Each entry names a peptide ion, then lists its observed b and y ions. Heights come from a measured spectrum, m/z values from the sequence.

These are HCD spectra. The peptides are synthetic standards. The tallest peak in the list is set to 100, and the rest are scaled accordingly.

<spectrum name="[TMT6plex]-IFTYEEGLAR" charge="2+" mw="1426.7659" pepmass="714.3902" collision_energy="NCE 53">
<mz>175.119 246.156 273.156 343.254 359.240 416.262 490.323 545.304 591.370 674.347 754.434 837.410 883.476 938.458 1012.519 1085.526</mz>
<intensity>100.0 16.0 1.0 69.0 3.0 36.0 44.0 12.0 47.0 3.0 12.0 3.0 11.0 2.0 3.0 2.0</intensity>
<annotation>"y1" "y2" "y5(2+)" "b1" "y3" "y4" "b2" "y5" "b3" "y6" "b4" "y7" "b5" "y8" "b6" "y9"</annotation>
</spectrum>

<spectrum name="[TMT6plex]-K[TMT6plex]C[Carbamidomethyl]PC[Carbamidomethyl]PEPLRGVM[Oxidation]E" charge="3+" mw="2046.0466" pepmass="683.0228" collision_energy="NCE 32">
<mz>294.218 295.096 374.233 502.775 587.428 615.822 664.349 720.891 817.424 946.466 1043.519</mz>
<intensity>15.4 15.4 46.1 100.0 7.7 92.3 7.7 15.4 23.1 30.8 23.1</intensity>
<annotation>"b1(2+)" "y2" "b2(2+)" "b4(2+)" "b1" "b6(2+)" "b7(2+)" "b8(2+)" "y7" "y8" "y9"</annotation>
</spectrum>

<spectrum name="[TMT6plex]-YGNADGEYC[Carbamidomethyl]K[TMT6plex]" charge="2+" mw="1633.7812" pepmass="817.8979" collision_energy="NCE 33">
<mz>376.276 393.234 450.255 536.306 564.298 699.370 750.362 885.434 936.426 1000.461 1071.498 1099.489 1242.562 1259.520</mz>
<intensity>53.0 31.0 6.0 29.0 22.0 35.0 99.0 100.0 27.0 19.0 19.0 8.0 31.0 6.0</intensity>
<annotation>"y1" "b1" "b2" "y2" "b3" "y3" "b5" "y5" "b7" "y6" "y7" "b8" "y9" "b9"</annotation>
</spectrum>

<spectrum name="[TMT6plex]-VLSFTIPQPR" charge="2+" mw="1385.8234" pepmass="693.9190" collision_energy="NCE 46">
<mz>175.119 272.172 329.239 400.230 442.323 497.283 529.355 610.367 676.423 711.415 777.471 858.483 890.555 945.515 1058.599</mz>
<intensity>41.8 54.5 100.0 3.6 54.5 63.6 74.6 14.6 54.5 9.1 60.0 7.3 7.3 12.7 14.6</intensity>
<annotation>"y1" "y2" "b1" "y3" "b2" "y4" "b3" "y5" "b4" "y6" "b5" "y7" "b6" "y8" "y9"</annotation>
</spectrum>

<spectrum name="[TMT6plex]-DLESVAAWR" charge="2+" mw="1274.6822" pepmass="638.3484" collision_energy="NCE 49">
<mz>175.119 345.197 361.198 432.235 458.281 503.272 587.324 602.341 674.356 689.373 773.424 818.416 844.461 931.500</mz>
<intensity>100.0 95.0 14.0 6.0 28.0 7.0 55.0 3.0 66.0 10.0 18.0 3.0 10.0 9.0</intensity>
<annotation>"y1" "b1" "y2" "y3" "b2" "y4" "b3" "y5" "b4" "y6" "b5" "y7" "b6" "y8"</annotation>
</spectrum>

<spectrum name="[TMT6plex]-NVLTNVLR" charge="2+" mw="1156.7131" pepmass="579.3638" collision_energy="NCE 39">
<mz>175.119 288.203 344.213 387.271 443.282 501.314 556.366 602.362 657.413 715.446 771.456 814.515 870.525 983.609</mz>
<intensity>100.0 6.0 40.0 5.0 38.0 4.0 32.0 12.0 21.0 20.0 58.0 16.0 30.0 11.0</intensity>
<annotation>"y1" "y2" "b1" "y3" "b2" "y4" "b3" "y5" "b4" "y6" "b5" "y7" "b6" "b7"</annotation>
</spectrum>

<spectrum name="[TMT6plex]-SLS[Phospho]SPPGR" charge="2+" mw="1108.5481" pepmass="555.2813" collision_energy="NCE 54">
<mz>175.119 213.627 232.140 317.202 329.193 426.246 430.286 513.278</mz>
<intensity>99.0 2.0 9.0 100.0 29.0 63.0 38.0 15.0</intensity>
<annotation>"y1" "y4(2+)" "y2" "b1" "y3" "y4" "b2" "y5"</annotation>
</spectrum>

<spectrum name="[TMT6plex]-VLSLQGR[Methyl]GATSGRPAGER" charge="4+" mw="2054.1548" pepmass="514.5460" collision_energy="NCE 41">
<mz>175.119 265.140 304.162 329.239 343.191 361.183 371.701 429.229 432.220 442.323 465.741 499.321 501.260 509.637 529.273 529.355 529.771 538.620 541.988 563.351 576.315 584.674 613.875 627.688 642.439 657.391 685.901 763.911 770.497 807.427 827.519 863.969</mz>
<intensity>61.0 21.0 2.0 37.0 3.0 15.0 3.0 2.0 27.0 31.0 8.0 4.0 7.0 22.0 100.0 66.0 53.0 6.0 2.0 6.0 18.0 6.0 10.0 14.0 20.0 8.0 19.0 3.0 9.0 4.0 5.0 9.0</intensity>
<annotation>"y1" "y5(2+)" "y2" "b1" "y6(2+)" "y3" "y7(2+)" "y13(3+)" "y4" "b2" "y9(2+)" "b7(2+)" "y10(2+)" "b13(3+)" "y5" "b3" "y11(2+)" "y16(3+)" "b14(3+)" "b9(2+)" "y17(3+)" "b16(3+)" "b10(2+)" "b17(3+)" "b4" "b11(2+)" "b12(2+)" "y15(2+)" "b5" "y16(2+)" "b6" "y17(2+)"</annotation>
</spectrum>

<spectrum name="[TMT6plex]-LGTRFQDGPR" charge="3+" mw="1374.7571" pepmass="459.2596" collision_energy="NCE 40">
<mz>165.100 175.119 272.172 329.193 343.254 400.276 402.750 444.220 466.779 501.323 517.262 524.293 552.804 572.279 601.330 719.347 804.493 875.448</mz>
<intensity>4.0 38.0 6.0 100.0 13.0 15.0 3.0 8.0 7.0 10.0 3.0 31.0 11.0 7.0 3.0 9.0 1.0 2.0</intensity>
<annotation>"y3(2+)" "y1" "y2" "y3" "b1" "b2" "b5(2+)" "y4" "b6(2+)" "b3" "y9(2+)" "b7(2+)" "b8(2+)" "y5" "b9(2+)" "y6" "b5" "y7"</annotation>
</spectrum>